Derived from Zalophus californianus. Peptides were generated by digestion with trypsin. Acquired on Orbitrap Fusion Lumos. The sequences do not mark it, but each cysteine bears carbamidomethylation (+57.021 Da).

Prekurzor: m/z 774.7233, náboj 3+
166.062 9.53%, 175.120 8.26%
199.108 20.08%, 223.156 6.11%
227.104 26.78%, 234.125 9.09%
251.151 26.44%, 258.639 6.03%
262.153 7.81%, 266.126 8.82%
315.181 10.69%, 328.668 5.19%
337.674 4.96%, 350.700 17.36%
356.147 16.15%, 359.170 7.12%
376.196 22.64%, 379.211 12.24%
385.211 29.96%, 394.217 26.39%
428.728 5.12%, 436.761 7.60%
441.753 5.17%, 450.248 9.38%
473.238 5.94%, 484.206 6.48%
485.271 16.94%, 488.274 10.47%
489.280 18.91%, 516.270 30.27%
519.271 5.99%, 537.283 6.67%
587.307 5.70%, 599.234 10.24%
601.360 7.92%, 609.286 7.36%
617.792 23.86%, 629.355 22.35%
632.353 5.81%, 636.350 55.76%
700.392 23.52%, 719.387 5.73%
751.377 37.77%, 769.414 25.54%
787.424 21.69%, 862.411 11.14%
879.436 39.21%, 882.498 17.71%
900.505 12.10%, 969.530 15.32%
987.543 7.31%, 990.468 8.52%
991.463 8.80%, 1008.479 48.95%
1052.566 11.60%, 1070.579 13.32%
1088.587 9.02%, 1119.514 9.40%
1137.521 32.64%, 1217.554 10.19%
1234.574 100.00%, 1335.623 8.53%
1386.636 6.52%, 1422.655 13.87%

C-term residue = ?
R = arginine.

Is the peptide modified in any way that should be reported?
No reportable modification.

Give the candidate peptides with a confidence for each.
IHGAHLASISTPEEQDFINSR
ID confidence: 99%

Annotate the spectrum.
{"175.120": "y1", "262.153": "y2", "376.196": "y3", "489.280": "y4", "636.350": "y5", "751.377": "y6", "879.436": "y7", "1008.479": "y8", "1137.521": "y9", "1234.574": "y10", "617.792": "y10^2", "1335.623": "y11", "1422.655": "y12", "251.151": "b2", "379.211": "b4", "516.270": "b5", "258.639": "b5^2", "629.355": "b6", "315.181": "b6^2", "700.392": "b7", "350.700": "b7^2", "787.424": "b8", "394.217": "b8^2", "900.505": "b9", "987.543": "b10", "1088.587": "b11", "359.170": "y3-NH3", "862.411": "y7-NH3", "990.468": "y8-H2O", "1119.514": "y9-H2O", "1217.554": "y10-NH3", "769.414": "b8-H2O", "385.211": "b8-H2O^2", "882.498": "b9-H2O", "441.753": "b9-H2O^2", "969.530": "b10-H2O", "485.271": "b10-H2O^2", "1070.579": "b11-H2O", "223.156": "a2", "488.274": "a5", "601.360": "a6", "199.108": "int. TP", "227.104": "int. PE", "266.126": "int. HGA", "356.147": "int. PEE", "484.206": "int. PEEQ", "599.234": "int. PEEQD", "991.463": "y8-H2O+i"}

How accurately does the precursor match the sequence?
Referenced to the computed m/z of 774.7206, the error is +3.5 ppm.

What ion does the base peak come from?
What appears at m/z 1234.574 is y10, namely the last 10 residues (PEEQDFINSR), charge 1+.

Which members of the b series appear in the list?
b2, b4, b5, b6, b7, b8, b9, b10 and b11.